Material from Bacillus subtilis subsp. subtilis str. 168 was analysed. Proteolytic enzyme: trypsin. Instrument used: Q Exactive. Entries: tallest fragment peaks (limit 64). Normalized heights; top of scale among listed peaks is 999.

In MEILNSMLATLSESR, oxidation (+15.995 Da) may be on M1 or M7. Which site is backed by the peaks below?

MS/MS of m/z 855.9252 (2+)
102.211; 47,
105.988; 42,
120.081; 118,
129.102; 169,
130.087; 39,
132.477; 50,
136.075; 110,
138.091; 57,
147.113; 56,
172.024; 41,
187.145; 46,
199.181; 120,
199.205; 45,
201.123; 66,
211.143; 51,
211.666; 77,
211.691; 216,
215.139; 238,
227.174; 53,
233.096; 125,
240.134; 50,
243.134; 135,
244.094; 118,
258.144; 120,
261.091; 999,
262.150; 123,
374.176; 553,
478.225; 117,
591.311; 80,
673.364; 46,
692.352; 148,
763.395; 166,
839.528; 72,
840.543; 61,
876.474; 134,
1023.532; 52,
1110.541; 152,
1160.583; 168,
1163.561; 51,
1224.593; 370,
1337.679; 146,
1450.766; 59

Placement on M7 fits b2 at 261.091, b3 at 374.176 and y11 at 1224.593; placement on M1 does not. M7 is the site: MEILNSM[Oxidation]LATLSESR.

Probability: 99%
Annotation:
  262.150 y2
  478.225 y4
  591.311 y5
  692.352 y6
  763.395 y7
  876.474 y8
  1023.532 y9
  1110.541 y10
  1224.593 y11
  1337.679 y12
  1450.766 y13
  261.091 b2
  374.176 b3
  233.096 a2
  187.145 int TL-CO
  199.181 int IL-CO
  201.123 int LS
  215.139 int TL
  227.174 int IL
  243.134 int EI